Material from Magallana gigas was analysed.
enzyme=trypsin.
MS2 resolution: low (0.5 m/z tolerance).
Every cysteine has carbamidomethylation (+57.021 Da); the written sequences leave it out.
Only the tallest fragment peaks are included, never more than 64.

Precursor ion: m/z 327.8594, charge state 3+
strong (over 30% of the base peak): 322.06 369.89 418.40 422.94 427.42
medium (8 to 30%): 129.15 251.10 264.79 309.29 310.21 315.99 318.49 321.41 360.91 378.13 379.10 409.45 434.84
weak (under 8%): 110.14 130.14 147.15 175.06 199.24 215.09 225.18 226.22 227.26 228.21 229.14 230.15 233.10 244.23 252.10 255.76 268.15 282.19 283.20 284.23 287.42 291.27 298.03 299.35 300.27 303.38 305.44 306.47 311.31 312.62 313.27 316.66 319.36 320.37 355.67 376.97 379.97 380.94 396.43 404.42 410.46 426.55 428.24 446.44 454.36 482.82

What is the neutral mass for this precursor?
It comes to 980.556 Da, via (m/z − 1.00728) × 3.

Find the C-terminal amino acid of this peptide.
Lysine, symbol K.

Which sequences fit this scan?
HSFRPLPK
ID confidence: firm
Alternatives: nothing close

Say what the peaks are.
129.15,y1-18
147.15,y1
225.18,b2
244.23,y2
264.79,b4^2
322.06,p-18^3
360.91,b6-18^2
369.89,b6^2
379.10,y6^2
409.45,b7-18^2
418.40,b7^2
422.94,y7^2
454.36,y4

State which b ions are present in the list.
b2, b4, b6 and b7.

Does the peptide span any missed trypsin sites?
Missed sites: 0.

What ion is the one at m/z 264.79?
Peak m/z 264.79 -> b4^2: the first 4 residues (HSFR), charge 2+.